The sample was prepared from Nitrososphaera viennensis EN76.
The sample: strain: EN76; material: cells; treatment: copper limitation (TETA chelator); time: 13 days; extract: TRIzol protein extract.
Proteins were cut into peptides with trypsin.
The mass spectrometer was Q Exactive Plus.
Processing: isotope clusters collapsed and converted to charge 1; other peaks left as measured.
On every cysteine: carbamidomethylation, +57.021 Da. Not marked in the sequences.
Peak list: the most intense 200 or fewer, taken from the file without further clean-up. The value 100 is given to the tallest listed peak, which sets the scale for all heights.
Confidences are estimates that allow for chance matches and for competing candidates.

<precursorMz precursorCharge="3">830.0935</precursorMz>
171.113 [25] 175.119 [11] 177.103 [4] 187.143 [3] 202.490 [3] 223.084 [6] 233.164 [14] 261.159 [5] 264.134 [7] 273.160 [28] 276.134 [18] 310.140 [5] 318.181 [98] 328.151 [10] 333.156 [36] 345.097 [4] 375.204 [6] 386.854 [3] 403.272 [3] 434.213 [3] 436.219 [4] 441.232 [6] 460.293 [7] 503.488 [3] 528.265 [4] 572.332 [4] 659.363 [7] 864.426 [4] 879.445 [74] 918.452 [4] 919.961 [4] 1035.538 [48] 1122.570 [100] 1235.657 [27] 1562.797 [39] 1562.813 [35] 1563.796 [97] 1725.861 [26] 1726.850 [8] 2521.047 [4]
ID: GLFLGFQYPTEISGVGYSHFLR (secure)
Mods: none | Elemental formula: C119H170N28O31 | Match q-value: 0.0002 | Source protein: Putative FeS assembly ATPase SufC (sufC, A0A060HL39) | Position in protein: 81-102
Labelled peaks: y10 at 1122.570; b3 at 318.181; y7 at 879.445; y9 at 1035.538; y14 at 1562.797; internal-GFQ at 333.156; y11 at 1235.657; y15 at 1725.861; b2 at 171.113; internal-FQ at 276.134; internal-LF-CO at 233.164; y1 at 175.119; internal-PTE at 328.151; y15 isotope at 1726.850; y5 at 659.363; internal-PTEI at 441.232; internal-LF at 261.159; internal-PTE-H2O at 310.140; y16-H2O²⁺ at 918.452; internal-PTEIS at 528.265; y4 at 572.332